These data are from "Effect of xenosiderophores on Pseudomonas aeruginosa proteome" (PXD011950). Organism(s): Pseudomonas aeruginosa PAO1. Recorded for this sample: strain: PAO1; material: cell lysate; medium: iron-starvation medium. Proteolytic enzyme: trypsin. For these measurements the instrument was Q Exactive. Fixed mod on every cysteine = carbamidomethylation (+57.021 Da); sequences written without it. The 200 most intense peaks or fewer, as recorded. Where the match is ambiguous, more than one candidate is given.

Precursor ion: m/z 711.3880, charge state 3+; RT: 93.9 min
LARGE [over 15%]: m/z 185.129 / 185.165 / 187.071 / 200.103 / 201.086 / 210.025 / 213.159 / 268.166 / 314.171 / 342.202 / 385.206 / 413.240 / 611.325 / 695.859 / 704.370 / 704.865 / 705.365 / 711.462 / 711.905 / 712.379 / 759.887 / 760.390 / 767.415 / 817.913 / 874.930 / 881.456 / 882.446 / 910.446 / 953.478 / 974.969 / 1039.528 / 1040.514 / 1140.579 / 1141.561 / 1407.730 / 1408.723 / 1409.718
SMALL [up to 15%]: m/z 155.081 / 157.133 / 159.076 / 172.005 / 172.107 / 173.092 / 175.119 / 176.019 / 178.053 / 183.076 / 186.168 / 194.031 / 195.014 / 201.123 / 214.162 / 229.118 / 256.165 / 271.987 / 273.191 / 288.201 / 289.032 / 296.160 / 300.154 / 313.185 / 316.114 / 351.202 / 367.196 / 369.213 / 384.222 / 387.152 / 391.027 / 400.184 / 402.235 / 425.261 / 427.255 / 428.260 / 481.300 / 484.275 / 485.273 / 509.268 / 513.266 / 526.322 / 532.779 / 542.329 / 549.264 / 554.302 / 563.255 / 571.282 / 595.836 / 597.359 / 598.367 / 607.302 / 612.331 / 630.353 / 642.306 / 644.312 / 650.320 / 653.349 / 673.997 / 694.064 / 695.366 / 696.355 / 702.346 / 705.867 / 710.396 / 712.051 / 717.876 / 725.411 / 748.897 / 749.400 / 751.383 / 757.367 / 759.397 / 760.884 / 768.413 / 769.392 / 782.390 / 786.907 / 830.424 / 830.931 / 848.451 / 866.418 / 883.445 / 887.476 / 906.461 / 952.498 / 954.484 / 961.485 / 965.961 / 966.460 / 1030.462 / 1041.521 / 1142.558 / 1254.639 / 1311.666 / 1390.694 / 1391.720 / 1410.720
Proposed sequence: LVEALAQPGLTSANGVGEHLR (confidence 99%)
Mods: none
Elemental formula: C92H154N28O30
Theoretical neutral mass: 2131.1386 Da
Mass error: +1.7 ppm
Matched intensity: 45%
Bonds covered: 16 of 20
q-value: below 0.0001
Species: Pseudomonas aeruginosa
Order not shown by the fragments: L1-V2, P8-L10, G15-V16
What each peak is: 175.119 (y1), 185.165 (a2), 186.168 (a2 iso1), 213.159 (b2), 214.162 (b2 iso1), 256.165 (int ALA), 268.166 (int PGL), 288.201 (y2), 296.160 (int EAL-18), 300.154 (int VEA), 313.185 (int LAQ), 314.171 (int EAL), 342.202 (b3), 369.213 (int PGLT), 384.222 (int ALAQ), 385.206 (int EALA), 413.240 (b4), 425.261 (y3), 526.322 (b5), 554.302 (y4), 597.359 (b6), 598.367 (b6 iso1), 611.325 (y5), 612.331 (y5 iso1), 695.366 (y14-18(2+)), 695.859 (y14-17(2+)), 696.355 (y14-17(2+) iso1), 704.370 (y14(2+)), 725.411 (b7), 759.397 (y15-18(2+)), 759.887 (y15-17(2+)), 760.390 (y15-17(2+) iso1), 767.415 (y7), 768.413 (y7 iso1), 881.456 (y8), 952.498 (y9), 1039.528 (y10), 1140.579 (y11), 1390.694 (y14-17), 1407.730 (y14), 1408.723 (y14 iso1), 1409.718 (y14 iso2), 1410.720 (y14 iso3)
Likely co-fragmented peptide: DAEANAEEDRKFEELAAAR [z=3] - 187.071 (b2), 316.114 (b3), 387.152 (b4), 630.353 (y6), 906.461 (y8)